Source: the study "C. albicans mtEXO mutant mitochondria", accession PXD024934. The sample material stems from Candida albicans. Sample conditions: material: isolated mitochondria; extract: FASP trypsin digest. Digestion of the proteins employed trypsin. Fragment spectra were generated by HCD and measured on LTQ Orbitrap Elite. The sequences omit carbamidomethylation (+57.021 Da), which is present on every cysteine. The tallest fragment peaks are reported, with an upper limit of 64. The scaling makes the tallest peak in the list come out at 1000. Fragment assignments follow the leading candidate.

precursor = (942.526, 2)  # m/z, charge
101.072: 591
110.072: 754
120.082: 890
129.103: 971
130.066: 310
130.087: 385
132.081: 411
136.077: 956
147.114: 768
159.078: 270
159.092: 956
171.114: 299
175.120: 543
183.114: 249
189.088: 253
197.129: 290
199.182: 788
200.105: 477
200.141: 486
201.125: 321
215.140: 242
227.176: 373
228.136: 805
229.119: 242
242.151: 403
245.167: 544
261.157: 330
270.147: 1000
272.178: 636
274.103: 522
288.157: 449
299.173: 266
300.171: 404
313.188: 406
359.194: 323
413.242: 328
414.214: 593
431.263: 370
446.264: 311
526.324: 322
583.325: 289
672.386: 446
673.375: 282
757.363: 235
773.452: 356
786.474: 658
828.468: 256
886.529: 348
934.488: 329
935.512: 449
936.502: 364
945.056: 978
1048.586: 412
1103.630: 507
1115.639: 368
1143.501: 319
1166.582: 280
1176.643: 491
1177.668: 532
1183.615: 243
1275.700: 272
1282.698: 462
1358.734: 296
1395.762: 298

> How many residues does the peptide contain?
Peptide length = 16 residues.

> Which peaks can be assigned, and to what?
147.11 [y1 +K]; 261.16 [y2 +N]; 431.26 [y4 +GL]; 773.45 [y7 +TLQ]; 886.53 [y8 +L]; 1115.64 [y10 +TQ]; 300.17 [b2 +WL]; 414.21 [b3 +N]; 129.10 [y1-H2O]; 130.09 [y1-NH3]; 272.18 [a2]; 101.07 [immonium Q]; 159.09 [immonium W]

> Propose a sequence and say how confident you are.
{"WLNLNQTQLTLQGLNK": "99%"}